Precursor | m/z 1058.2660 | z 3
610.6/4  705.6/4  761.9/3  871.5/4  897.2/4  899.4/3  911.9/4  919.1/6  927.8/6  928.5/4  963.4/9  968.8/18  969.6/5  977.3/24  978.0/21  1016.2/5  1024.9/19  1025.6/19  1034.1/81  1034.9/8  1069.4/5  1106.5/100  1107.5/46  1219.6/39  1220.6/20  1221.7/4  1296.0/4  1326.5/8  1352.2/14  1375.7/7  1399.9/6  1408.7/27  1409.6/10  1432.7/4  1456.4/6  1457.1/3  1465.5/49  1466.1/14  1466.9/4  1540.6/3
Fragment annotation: 899.4 b17²⁺, 927.8 b18²⁺, 968.8 b19-H2O²⁺ or b19-NH3²⁺, 977.3 b19²⁺, 1024.9 b20-H2O²⁺, 1025.6 b20-NH3²⁺, 1034.1 b20²⁺, 1069.4 b9, 1106.5 y10, 1107.5 y10+i, 1219.6 y11, 1220.6 y11+i, 1326.5 b12, 1352.2 b26²⁺, 1375.7 y13, 1408.7 b27²⁺, 1432.7 y14, 1465.5 b28²⁺, 1540.6 b14
Proposed peptides:
* NDEELNKLLTGVTIAEGGVLPNIQAILLPK - probable
Elemental formula: C142H242N36O45
Explained intensity: 79%
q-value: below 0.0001
Protein match: Histone H2A (BEMITA_LOCUS14219, A0A9P0FB05)
Protein positions: 89-118
Taxon: Bemisia tabaci
Observed mass: 3171.776 Da
Stretches of unproven order: N1-L9, T10-V12, T13-I14, A15-E16, P21-I26, P29-K30

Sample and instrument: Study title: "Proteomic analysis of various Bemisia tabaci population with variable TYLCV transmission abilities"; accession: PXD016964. Organism(s): Bemisia tabaci. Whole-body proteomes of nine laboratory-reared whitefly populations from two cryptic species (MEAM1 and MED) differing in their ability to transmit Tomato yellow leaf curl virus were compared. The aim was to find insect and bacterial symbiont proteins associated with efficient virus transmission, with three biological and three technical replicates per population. Conditions of this sample: material: whole adult insects; medium: cotton seedlings. For digestion, trypsin was used. The instrument was LTQ Orbitrap Velos. MS2 resolution: low (0.5 m/z tolerance).